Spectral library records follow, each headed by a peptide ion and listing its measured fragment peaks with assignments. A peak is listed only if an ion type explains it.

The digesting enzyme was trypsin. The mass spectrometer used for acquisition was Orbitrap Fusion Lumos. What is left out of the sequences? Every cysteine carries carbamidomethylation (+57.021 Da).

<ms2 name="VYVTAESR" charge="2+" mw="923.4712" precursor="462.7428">
<mz>112.09 136.08 158.09 173.09 173.13 175.12 183.11 201.09 201.12 235.14 262.15 263.14 302.13 362.21 364.18 374.17 389.16 391.19 401.20 444.21 545.27 546.25 563.28 644.34 645.32 662.34 807.40 825.41</mz>
<i>1 62 3 2 2 10 1 2 4 75 25 33 1 1 2 2 1 4 1 1 2 3 62 5 3 100 3 28</i>
<annotation>"R-NH3 immonium" "Y immonium" "y1-NH3+" "int(TA)" "int(VT-CO)" "y1+" "int(VT-H2O)" "int(AE)" "int(VT)" "a2+" "y2+" "b2+" "int(TAE)" "b3+" "int(YVT)" "y3-NH3+" "int(TAES)" "y3+" "int(VTAE)" "y4-H2O+" "y5-H2O+" "y5-NH3+" "y5+" "y6-H2O+" "b6-H2O+" "y6+" "y7-H2O+" "y7+"</annotation>
</ms2>
Posterior probability: 0.99

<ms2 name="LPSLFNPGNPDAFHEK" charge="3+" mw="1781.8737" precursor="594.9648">
<mz>110.07 120.08 155.08 183.15 185.09 211.14 213.09 262.12 267.11 269.12 276.15 280.17 284.13 298.18 411.26 413.21 445.24 558.33 559.28 568.25 631.32 644.38 655.35 672.37 697.29 746.34 825.39 826.44 843.40 957.44 1014.46 1094.49 1111.51</mz>
<i>4 7 3 5 5 4 7 4 7 15 3 7 4 10 4 16 6 3 20 8 19 5 6 42 10 18 4 9 100 9 5 8 15</i>
<annotation>"H immonium" "F immonium" "int(PG)" "a2+" "int(PS)" "b2+" "int(PD)" "int(FN)" "int(HE)" "int(NPG)" "y2+" "b3-H2O+" "int(PDA)" "b3+" "b4+" "y3+" "int(PSLF)" "b5+" "int(PSLFN)" "int(PDAFH)" "y5+" "a6+" "b6-NH3+" "b6+" "int(PDAFHE)" "y6+" "y7-H2O+" "b8+" "y7+" "y8+" "y9+" "y10-NH3+" "y10+"</annotation>
</ms2>
Posterior probability: 0.99